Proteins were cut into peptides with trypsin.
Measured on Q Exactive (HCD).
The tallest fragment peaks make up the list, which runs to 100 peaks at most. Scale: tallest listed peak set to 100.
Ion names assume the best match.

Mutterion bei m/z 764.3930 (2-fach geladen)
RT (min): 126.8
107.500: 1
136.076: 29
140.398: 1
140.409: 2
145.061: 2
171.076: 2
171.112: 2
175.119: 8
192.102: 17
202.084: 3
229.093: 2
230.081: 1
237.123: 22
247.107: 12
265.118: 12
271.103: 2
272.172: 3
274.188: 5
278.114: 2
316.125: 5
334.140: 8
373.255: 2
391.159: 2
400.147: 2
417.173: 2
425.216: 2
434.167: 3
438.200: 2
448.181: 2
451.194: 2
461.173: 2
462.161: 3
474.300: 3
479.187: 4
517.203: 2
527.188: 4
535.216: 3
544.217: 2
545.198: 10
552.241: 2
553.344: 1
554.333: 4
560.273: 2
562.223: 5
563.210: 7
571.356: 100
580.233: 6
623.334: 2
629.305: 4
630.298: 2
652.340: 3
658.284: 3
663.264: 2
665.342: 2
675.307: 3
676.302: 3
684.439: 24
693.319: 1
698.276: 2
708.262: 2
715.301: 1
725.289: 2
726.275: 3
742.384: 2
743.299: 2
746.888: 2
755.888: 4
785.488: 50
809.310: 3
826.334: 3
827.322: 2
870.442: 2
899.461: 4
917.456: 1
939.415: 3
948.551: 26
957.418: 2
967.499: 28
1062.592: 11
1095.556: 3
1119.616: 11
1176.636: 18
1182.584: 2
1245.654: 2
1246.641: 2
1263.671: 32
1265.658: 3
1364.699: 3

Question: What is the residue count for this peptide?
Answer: The peptide is 14 residues long.

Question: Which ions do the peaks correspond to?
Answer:
175.12	y1
274.19	y2
373.26	y3
474.30	y4
571.36	y5
684.44	y6
785.49	y7
948.55	y8
1062.59	y9
1119.62	y10
1176.64	y11
1263.67	y12
265.12	b2
580.23	b6
743.30	b7
553.34	y5-H2O
554.33	y5-NH3
1245.65	y12-H2O
1246.64	y12-NH3
623.33	y12-H2O^2+
247.11	b2-H2O
334.14	b3-H2O
391.16	b4-H2O
448.18	b5-H2O
562.22	b6-H2O
563.21	b6-NH3
725.29	b7-H2O
726.28	b7-NH3
826.33	b8-H2O
827.32	b8-NH3
939.42	b9-H2O
237.12	a2
552.24	a6
715.30	a7
145.06	SG internal
202.08	SGG internal
229.09	GGN internal
278.11	NY internal
316.13	SGGN internal
136.08	Imm-Y

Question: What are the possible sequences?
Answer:
1. YTSGGNYTIPTVVR [99%]

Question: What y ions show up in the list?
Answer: y1, y2, y3, y4, y5, y6, y7, y8, y9, y10, y11 and y12.